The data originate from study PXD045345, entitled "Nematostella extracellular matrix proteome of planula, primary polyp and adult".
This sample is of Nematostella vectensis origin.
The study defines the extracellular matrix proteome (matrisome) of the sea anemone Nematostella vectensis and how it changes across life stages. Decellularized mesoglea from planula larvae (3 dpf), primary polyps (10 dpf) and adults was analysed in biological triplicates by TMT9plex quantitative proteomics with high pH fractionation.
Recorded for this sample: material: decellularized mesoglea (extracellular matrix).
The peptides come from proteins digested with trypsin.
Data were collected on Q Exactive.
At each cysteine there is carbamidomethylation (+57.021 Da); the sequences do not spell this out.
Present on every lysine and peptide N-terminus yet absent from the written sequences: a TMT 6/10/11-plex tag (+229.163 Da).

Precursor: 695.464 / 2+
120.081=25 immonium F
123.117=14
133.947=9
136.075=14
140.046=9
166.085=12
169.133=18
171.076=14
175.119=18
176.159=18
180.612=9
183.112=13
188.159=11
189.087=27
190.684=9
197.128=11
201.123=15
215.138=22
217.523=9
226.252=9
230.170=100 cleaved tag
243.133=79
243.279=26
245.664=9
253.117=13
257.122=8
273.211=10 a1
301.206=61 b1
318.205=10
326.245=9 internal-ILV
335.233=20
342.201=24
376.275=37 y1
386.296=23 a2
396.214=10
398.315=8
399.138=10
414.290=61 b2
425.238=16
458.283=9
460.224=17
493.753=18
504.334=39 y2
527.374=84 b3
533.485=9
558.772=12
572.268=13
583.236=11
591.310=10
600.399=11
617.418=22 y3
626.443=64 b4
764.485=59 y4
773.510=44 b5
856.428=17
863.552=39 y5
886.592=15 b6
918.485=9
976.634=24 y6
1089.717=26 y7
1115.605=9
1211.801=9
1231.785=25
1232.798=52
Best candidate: AILVFLQK
Confidence: very high, 99%
Chemical formula: C62[13C]8H118N12[15N]2O14
Share of listed intensity explained: 51%
Bonds covered: 7 of 7
Measured neutral mass: 1388.913 Da
Order taken from the database: none